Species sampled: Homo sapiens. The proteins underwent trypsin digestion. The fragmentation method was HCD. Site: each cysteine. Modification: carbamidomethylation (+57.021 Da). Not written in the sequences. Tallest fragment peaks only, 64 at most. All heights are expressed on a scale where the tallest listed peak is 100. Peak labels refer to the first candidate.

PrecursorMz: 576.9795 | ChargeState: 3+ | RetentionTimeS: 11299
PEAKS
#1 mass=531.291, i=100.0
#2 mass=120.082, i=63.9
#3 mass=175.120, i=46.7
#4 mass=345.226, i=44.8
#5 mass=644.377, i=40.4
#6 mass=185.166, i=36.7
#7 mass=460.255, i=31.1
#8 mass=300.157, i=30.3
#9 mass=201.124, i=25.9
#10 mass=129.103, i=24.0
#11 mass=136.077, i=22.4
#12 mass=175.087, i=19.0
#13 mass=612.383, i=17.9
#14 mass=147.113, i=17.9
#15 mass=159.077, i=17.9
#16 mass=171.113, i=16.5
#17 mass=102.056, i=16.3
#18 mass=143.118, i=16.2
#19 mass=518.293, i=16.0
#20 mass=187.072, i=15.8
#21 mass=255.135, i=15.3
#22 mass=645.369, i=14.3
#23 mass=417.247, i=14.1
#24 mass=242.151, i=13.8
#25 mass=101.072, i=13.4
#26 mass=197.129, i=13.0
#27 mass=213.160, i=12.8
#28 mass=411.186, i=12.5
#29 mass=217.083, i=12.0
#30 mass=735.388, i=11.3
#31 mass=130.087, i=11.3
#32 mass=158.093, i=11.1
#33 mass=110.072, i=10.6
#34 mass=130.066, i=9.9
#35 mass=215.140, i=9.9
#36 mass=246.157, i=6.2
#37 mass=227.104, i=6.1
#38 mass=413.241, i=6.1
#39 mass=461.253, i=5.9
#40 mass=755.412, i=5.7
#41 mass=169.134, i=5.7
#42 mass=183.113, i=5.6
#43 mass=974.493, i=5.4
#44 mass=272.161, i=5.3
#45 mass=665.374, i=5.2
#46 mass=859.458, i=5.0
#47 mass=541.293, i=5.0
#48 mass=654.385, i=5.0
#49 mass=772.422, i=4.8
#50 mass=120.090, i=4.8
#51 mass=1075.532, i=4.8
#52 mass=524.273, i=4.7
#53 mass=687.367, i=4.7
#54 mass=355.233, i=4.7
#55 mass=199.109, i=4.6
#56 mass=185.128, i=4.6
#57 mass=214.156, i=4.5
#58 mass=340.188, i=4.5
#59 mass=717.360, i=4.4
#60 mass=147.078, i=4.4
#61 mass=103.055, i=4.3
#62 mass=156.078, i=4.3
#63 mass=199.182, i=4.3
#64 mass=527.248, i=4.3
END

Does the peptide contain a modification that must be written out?
Yes. Modification(s): deamidation on N1.

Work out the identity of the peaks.
175.120 = y1, 246.157 = y2, 345.226 = y3, 460.255 = y4, 531.291 = y5, 644.377 = y6, 974.493 = y9, 1075.532 = y10, 187.072 = b2, 300.157 = b3, 413.241 = b4, 654.385 = b6, 158.093 = y1-NH3, 755.412 = y7-NH3, 524.273 = b5-NH3, 159.077 = a2, 272.161 = a3, 143.118 = internal VA-CO, 171.113 = internal VA, 185.128 = internal AL, 197.129 = internal LT-H2O, 214.156 = internal LQ-CO, 215.140 = internal LT, 217.083 = internal TD, 242.151 = internal LQ, 355.233 = internal LLQ, 101.072 = imm(Q)

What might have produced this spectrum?
N[+0.9840]ALLQLTDSQIADVAR - 0.99

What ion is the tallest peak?
m/z 531.291 corresponds to y5, i.e. the last 5 residues (ADVAR), charge 1+.

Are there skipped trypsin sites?
No.

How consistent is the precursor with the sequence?
The m/z should be 576.9757 in theory, so the error is +6.5 ppm.

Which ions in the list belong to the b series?
b2, b3, b4 and b6.